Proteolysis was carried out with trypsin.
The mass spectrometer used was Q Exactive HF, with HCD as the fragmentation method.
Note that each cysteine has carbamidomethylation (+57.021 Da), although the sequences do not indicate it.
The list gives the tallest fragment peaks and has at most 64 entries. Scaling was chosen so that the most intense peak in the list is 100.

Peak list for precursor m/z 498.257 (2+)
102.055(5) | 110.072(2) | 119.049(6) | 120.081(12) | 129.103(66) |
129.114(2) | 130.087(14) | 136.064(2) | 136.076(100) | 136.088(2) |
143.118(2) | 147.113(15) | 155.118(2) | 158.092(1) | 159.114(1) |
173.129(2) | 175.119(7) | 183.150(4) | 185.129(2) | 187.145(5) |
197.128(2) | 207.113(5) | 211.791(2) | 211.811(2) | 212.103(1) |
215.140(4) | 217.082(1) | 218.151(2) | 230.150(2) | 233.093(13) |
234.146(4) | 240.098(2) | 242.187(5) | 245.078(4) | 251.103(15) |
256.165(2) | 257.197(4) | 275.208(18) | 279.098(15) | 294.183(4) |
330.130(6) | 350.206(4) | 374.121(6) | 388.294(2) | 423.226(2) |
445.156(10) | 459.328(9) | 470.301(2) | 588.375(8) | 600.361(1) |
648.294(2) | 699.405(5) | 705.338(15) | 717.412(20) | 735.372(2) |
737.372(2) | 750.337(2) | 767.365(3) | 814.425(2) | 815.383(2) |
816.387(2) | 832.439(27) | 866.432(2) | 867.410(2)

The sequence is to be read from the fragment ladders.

The neutral mass calculated from the precursor m/z 498.257 and charge 2+ is 994.499 Da.

Here is the y series, read from the C-terminus and starting from water plus a proton (19.018):
y1 147.113: +128.095 = K
y2 275.208: +128.095 = K
y3 388.294: +113.086 = L/I
y4 459.328: +71.034 = A
y5 588.375: +129.047 = E
y6 717.412: +129.037 = E
y7 832.439: +115.027 = D
MH+ - last y ion: 163.07 = Y

The matching peptide is YDEEAIKK; 994.497 Da is its calculated mass. Telling L from I takes more than these masses.

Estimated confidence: almost certain, 99%
Fragment annotation:
102.055	imm E
129.103	y1-H2O
130.087	y1-NH3
136.076	imm Y
147.113	y1
185.129	int AI
217.082	int DE-CO
242.187	int IK
245.078	int DE
251.103	a2
257.197	y2-H2O
275.208	y2
279.098	b2
330.130	int EEA
350.206	y6-H2O++
374.121	int DEE
388.294	y3
445.156	int DEEA
459.328	y4
588.375	y5
699.405	y6-H2O
717.412	y6
814.425	y7-H2O
832.439	y7